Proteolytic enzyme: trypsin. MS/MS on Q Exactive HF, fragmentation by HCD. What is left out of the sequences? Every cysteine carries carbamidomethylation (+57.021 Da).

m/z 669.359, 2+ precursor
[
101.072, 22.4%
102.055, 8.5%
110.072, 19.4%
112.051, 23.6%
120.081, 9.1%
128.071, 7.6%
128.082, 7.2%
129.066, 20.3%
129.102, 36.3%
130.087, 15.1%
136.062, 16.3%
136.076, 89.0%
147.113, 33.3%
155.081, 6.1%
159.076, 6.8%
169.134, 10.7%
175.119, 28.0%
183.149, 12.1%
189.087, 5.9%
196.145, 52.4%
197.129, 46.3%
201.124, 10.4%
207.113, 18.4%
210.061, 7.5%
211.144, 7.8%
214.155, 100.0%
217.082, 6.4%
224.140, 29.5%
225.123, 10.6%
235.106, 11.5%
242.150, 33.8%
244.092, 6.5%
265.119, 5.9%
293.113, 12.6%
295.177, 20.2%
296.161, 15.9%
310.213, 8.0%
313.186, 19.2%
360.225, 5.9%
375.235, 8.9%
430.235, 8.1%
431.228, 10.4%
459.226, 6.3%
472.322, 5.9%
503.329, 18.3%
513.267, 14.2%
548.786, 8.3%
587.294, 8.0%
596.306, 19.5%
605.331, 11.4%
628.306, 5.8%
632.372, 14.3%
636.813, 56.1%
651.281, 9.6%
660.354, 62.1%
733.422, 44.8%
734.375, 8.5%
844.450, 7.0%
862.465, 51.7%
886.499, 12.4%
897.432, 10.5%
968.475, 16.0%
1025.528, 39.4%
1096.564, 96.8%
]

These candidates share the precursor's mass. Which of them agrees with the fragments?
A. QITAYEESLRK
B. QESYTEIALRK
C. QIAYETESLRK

It's C: QIAYETESLRK. b and y ions that find a matching peak: 8 for A, 3 for B and 13 for C.

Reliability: 99%
Annotation: 214.155 (a2), 1096.564 (y9), 136.076 (Imm-Y), 660.354 (parent-H2O²⁺), 862.465 (y7), 733.422 (y6), 1025.528 (y8), 129.102 (y1-H2O), 242.150 (b2), 147.113 (y1), 224.140 (b2-H2O), 101.072 (a1), 295.177 (b3-H2O), 596.306 (b10²⁺), 313.186 (b3), 207.113 (int AY-CO), 503.329 (y4), 296.161 (b3-NH3), 130.087 (y1-NH3), 632.372 (y5), 513.267 (y8²⁺), 293.113 (int YE), 235.106 (int AY), 605.331 (y10²⁺), 225.123 (b2-NH3), 201.124 (int SL), 102.055 (Imm-E), 548.786 (y9²⁺), 844.450 (y7-H2O), 217.082 (int ES), 459.226 (b4-NH3), 189.087 (int ES-CO), 265.119 (int YE-CO)